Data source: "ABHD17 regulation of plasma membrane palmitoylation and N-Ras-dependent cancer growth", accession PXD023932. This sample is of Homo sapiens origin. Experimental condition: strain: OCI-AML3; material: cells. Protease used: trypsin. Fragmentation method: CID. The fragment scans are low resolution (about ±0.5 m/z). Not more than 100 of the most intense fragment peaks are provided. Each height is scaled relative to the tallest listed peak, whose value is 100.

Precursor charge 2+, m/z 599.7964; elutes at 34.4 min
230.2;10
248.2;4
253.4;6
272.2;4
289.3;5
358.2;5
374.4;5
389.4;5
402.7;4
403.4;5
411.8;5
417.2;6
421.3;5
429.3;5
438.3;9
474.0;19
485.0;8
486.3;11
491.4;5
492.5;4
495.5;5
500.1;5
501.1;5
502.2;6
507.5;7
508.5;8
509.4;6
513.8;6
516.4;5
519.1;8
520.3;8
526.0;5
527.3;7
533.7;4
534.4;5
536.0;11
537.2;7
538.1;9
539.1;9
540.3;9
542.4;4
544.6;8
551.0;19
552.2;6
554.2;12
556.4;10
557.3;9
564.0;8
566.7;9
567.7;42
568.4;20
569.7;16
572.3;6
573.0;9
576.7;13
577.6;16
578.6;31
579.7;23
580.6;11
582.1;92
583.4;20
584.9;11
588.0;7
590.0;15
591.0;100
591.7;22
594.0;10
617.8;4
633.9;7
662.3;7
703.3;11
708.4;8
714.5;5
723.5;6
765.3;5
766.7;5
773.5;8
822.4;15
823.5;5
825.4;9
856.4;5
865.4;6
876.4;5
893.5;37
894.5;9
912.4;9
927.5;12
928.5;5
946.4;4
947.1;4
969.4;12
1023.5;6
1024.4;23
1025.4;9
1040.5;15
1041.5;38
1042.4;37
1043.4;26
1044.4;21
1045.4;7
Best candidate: [+229.1629]-GSYGNGGAMR
How sure: high
Modifications: a TMT 6/10/11-plex tag on the N-terminus | Theoretical neutral mass: 1197.5763 Da | Protein: ADP-ribosylhydrolase ARH3 (ADPRS, Q9NX46) | Stretches of unproven order: G4-N5
Annotated peaks: 374.4 is b2+, 417.2 is y4-NH3+, 491.4 is y5+, 537.2 is b3+, 591.0 is precursor-H2O++, 662.3 is y7+, 708.4 is b5+, 765.3 is b6+, 822.4 is b7+, 823.5 is b7+ isotope, 825.4 is y8+, 876.4 is b8-NH3+, 893.5 is b8+, 894.5 is b8+ isotope, 912.4 is y9+, 1024.4 is b9+, 1025.4 is b9+ isotope